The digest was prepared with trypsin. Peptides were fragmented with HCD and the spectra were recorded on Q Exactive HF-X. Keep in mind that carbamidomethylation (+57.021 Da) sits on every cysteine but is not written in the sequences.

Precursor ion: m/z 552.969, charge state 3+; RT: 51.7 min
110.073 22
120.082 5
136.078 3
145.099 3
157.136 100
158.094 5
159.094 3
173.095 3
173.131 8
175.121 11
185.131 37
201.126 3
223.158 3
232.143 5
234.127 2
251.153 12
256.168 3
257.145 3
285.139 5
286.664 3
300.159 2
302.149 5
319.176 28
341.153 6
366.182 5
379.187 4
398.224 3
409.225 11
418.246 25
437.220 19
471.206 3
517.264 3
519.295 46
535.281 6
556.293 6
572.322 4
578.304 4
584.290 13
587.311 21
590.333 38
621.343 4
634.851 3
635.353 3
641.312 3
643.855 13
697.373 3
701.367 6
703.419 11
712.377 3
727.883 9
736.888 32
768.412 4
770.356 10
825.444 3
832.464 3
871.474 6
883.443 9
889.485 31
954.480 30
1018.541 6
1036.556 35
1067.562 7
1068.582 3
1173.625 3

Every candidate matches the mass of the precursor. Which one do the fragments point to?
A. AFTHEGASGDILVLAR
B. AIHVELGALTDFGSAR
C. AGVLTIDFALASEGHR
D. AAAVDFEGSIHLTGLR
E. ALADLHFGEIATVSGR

ALADLHFGEIATVSGR, choice E.

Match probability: 99%
Interpreted peaks: 157.136 -> a2; 519.295 -> y5; 590.333 -> y6; 185.131 -> b2; 1036.556 -> y10; 736.888 -> y14(2+); 889.485 -> y9; 954.480 -> b9; 319.176 -> y3; 418.246 -> y4; 110.073 -> Imm-H; 587.311 -> y11(2+); 437.220 -> ADLH internal; 643.855 -> y12(2+); 251.153 -> LH internal; 175.121 -> y1; 703.419 -> y7; 727.883 -> y14-H2O(2+); 173.131 -> TV-CO internal; 1067.562 -> b10; 871.474 -> y9-H2O; 1018.541 -> y10-H2O; 701.367 -> y13(2+); 366.182 -> DLH internal; 232.143 -> y2; 285.139 -> HF internal; 158.094 -> y1-NH3; 302.149 -> y3-NH3; 120.082 -> Imm-F; 572.322 -> y6-H2O; 768.412 -> b7; 621.343 -> b6; 578.304 -> y11-H2O(2+); 398.224 -> LHF internal; 471.206 -> HFGE internal; 832.464 -> y8; 201.126 -> TV internal; 223.158 -> LH-CO internal; 173.095 -> AT internal; 635.353 -> y12-H2O(2+)+i; 257.145 -> HF-CO internal; 145.099 -> AT-CO internal; 256.168 -> b3; 634.851 -> y12-H2O(2+); 286.664 -> y6-H2O(2+); 1173.625 -> y11; 300.159 -> LAD internal